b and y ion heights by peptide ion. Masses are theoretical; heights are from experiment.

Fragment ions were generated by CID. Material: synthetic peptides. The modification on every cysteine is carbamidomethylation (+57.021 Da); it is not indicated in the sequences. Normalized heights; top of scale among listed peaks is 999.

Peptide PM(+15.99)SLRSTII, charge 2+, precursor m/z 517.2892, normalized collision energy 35
245.186 180 y2
301.160 10 b5 2+
332.127 30 b3
344.676 20 b6 2+
395.245 460 y7 2+
445.212 50 b4
451.742 999 b8 2+
589.367 60 y5
601.313 80 b5
688.345 10 b6
702.451 40 y6
789.483 519 y7
902.476 190 b8
936.518 70 y8

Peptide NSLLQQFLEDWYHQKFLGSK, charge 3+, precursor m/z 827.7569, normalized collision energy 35
315.166 160 b3
428.250 70 b4
551.319 10 y5
554.301 30 y9 2+
556.309 20 b5
647.341 100 y10 2+
679.414 40 y6
684.367 20 b6
704.854 60 y11 2+
769.375 110 y12 2+
807.472 30 y7
899.452 250 y14 2+
944.520 20 b8
963.481 330 y15 2+
1027.510 719 y16 2+
1084.052 999 y17 2+
1140.594 320 y18 2+
1168.079 20 b19 2+
1188.589 30 b10
1293.674 10 y10

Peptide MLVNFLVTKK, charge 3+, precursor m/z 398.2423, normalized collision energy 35
238.166 10 y4 2+
245.132 70 b2
376.255 80 y3
425.263 40 y7 2+
458.243 20 b4
475.324 999 y4
531.340 420 y9 2+
588.408 30 y5
605.312 60 b5

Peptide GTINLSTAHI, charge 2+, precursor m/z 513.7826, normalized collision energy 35
159.076 20 b2
269.161 150 y2
272.160 40 b3
340.198 120 y3
386.203 120 b4
434.748 430 y8 2+
441.246 519 y4
448.235 500 b9 2+
485.272 50 y9 2+
499.287 460 b5
528.278 999 y5
586.320 170 b6
641.362 280 y6
687.367 80 b7
755.405 480 y7
758.404 70 b8
868.489 90 y8
895.463 70 b9

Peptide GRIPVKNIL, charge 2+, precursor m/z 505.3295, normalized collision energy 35
214.130 61 b2
245.186 77 y2
326.219 46 b6 2+
327.214 154 b3
359.229 31 y3
383.240 277 b7 2+
424.267 46 b4
439.782 999 b8 2+
476.819 138 y8 2+
487.324 983 y4
523.335 307 b5
586.392 15 y5
651.430 538 b6
683.445 46 y6
765.473 123 b7
796.529 31 y7
878.557 15 b8

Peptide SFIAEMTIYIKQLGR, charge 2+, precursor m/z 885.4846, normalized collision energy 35
345.224 70 y3
348.192 70 b3
419.229 56 b4
439.266 42 y7 2+
473.283 225 y4
546.332 42 y9 2+
548.271 113 b5
601.378 408 y5
611.852 70 y10 2+
649.347 42 b11 2+
676.374 127 y11 2+
679.312 98 b6
711.892 366 y12 2+
713.376 183 b12 2+
714.462 366 y6
768.434 394 y13 2+
769.918 84 b13 2+
780.360 169 b7
798.429 98 b14 2+
877.525 999 y7
893.444 28 b8
990.609 436 y8
1056.507 127 b9
1091.657 689 y9
1169.591 56 b10
1222.698 408 y10
1297.686 28 b11
1351.740 211 y11
1422.777 169 y12
1425.745 42 b12
1538.829 28 b13
1595.850 56 b14

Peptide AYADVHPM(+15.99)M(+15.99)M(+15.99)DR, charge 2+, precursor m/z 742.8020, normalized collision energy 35
235.108 40 b2
306.145 20 b3
414.656 40 y6 2+
421.172 120 b4
437.181 10 y3
451.197 130 b8 2+
483.186 160 y7 2+
520.240 150 b5
524.715 10 b9 2+
532.720 370 y8 2+
584.217 30 y4
590.233 100 y9 2+
625.752 150 y10 2+
657.299 879 b6
707.283 30 y11 2+
731.252 20 y5
754.352 10 b7
828.305 999 y6
901.387 310 b8
965.364 330 y7
1064.432 50 y8
1179.459 20 y9
1250.496 20 y10
1310.485 60 b11

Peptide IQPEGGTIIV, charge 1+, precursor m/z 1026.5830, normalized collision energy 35
468.245 20 b4
559.345 10 y6
582.288 20 b6
683.336 110 b7
785.440 999 y8
796.420 719 b8
909.504 689 b9
913.499 20 y9

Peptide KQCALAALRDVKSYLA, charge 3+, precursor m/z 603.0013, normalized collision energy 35
203.139 40 y2
257.161 10 b2
301.160 10 b5 2+
366.202 10 y3
398.216 10 y7 2+
417.191 20 b3
453.234 20 y4
476.267 30 y8 2+
488.229 40 b4
506.790 40 b9 2+
532.809 40 y9 2+
564.303 999 b10 2+
568.327 90 y10 2+
581.329 110 y5
613.837 290 b11 2+
660.388 80 y12 2+
672.350 30 b6
677.885 270 b12 2+
680.398 80 y6
695.906 70 y13 2+
721.401 100 b13 2+
743.387 40 b7
775.922 480 y14 2+
795.425 130 y7
802.932 290 b14 2+
839.951 859 y15 2+
856.471 20 b8
859.475 60 b15 2+
1206.684 10 y11
1226.667 30 b11

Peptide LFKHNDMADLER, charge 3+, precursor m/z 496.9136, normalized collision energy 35
175.119 54 y1
261.160 108 b2
304.162 81 y2
320.682 54 b5 2+
367.679 54 y6 2+
378.195 648 b6 2+
417.246 324 y3
425.192 54 y7 2+
443.716 405 b7 2+
479.234 486 b8 2+
482.214 54 y8 2+
532.273 594 y4
536.748 324 b9 2+
550.743 189 y9 2+
593.290 81 b10 2+
603.310 891 y5
614.791 999 y10 2+
657.811 81 b11 2+
688.325 837 y11 2+
734.350 459 y6
755.383 54 b6
849.377 54 y7
963.420 27 y8
1100.479 27 y9

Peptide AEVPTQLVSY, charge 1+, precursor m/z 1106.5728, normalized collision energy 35
609.324 50 y5
626.314 190 b6
739.398 579 b7
807.425 809 y7
838.467 999 b8
906.493 180 y8
925.499 410 b9

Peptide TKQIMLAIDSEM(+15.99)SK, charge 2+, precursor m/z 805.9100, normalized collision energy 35
230.150 48 b2
234.145 12 y2
358.208 169 b3
381.180 108 y3
393.731 24 b7 2+
413.187 12 y7 2+
448.705 24 y8 2+
471.293 205 b4
510.223 48 y4
551.302 24 b10 2+
570.767 36 y10 2+
597.255 541 y5
602.333 301 b5
615.824 24 b11 2+
627.309 24 y11 2+
689.341 24 b12 2+
691.339 337 y12 2+
712.282 686 y6
715.417 614 b6
732.857 48 b13 2+
755.386 96 y13 2+
786.454 457 b7
825.366 602 y7
896.403 999 y8
899.538 530 b8
1009.487 710 y9
1014.565 481 b9
1101.597 84 b10
1140.527 746 y10
1230.640 60 b11
1253.612 530 y11
1377.675 48 b12
1381.670 505 y12
1464.707 36 b13

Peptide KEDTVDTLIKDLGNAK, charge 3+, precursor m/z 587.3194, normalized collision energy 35
187.090 20 b3 2+
258.145 10 b2
332.193 20 y3
344.661 10 b6 2+
373.172 90 b3
389.214 80 y4
395.185 20 b7 2+
429.756 80 y8 2+
451.727 10 b8 2+
474.219 70 b4
486.298 40 y9 2+
502.298 240 y5
508.269 40 b9 2+
536.822 509 y10 2+
572.316 100 b10 2+
573.288 110 b5
594.335 40 y11 2+
617.325 300 y6
629.830 150 b11 2+
643.869 50 y12 2+
686.372 90 b12 2+
688.315 290 b6
694.393 230 y13 2+
714.883 30 b13 2+
745.420 330 y7
751.907 519 y14 2+
771.904 70 b14 2+
789.362 70 b7
807.423 420 b15 2+
816.428 999 y15 2+
858.504 140 y8
902.447 110 b8
971.588 20 y9
1015.531 100 b9
1072.636 10 y10
1187.663 20 y11

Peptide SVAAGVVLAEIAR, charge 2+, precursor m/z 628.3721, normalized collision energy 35
187.108 20 b2
246.156 130 y2
258.145 90 b3
329.182 70 b4
359.240 190 y3
386.203 40 b5
464.285 20 y9 2+
485.272 310 b6
488.283 719 y4
499.803 30 y10 2+
535.322 300 y11 2+
559.320 939 y5
584.340 280 b7
672.404 609 y6
697.424 300 b8
768.461 290 b9
771.472 999 y7
870.541 160 y8
897.504 160 b10
927.562 370 y9
998.599 110 y10
1010.588 180 b11
1069.636 170 y11
1081.625 120 b12